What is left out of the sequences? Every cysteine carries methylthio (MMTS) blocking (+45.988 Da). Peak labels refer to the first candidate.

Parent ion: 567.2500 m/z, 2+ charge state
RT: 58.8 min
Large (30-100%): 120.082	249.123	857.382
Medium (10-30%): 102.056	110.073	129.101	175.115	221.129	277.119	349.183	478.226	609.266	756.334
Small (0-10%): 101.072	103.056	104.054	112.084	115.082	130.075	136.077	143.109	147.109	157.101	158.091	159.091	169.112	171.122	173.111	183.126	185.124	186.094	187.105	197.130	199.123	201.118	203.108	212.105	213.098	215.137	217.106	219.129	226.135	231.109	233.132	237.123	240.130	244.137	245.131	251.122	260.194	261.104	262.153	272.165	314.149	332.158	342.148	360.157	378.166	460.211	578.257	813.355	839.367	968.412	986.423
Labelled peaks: 262.153: y2; 349.183: y3; 478.226: y4; 609.266: y5; 756.334: y6; 857.382: y7; 986.423: y8; 277.119: b2; 378.166: b3; 158.091: y1-NH3; 332.158: y3-NH3; 460.211: y4-H2O; 839.367: y7-H2O; 968.412: y8-H2O; 360.157: b3-H2O; 249.123: a2; 102.056: immonium E; 104.054: immonium M; 120.082: immonium F
Peptide call: FETFMESSR
Posterior probability: 99%
Lower-ranked matches: none
Formula: C49H72N12O17S
Matched intensity: 61%
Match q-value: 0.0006
Precursor neutral mass: 1132.485 Da

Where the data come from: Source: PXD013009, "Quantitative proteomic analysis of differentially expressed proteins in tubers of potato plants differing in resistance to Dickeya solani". The sample under study is from Solanum tuberosum. Sample conditions: material: tuber tissue. Proteolysis: trypsin. Acquired on Q Exactive.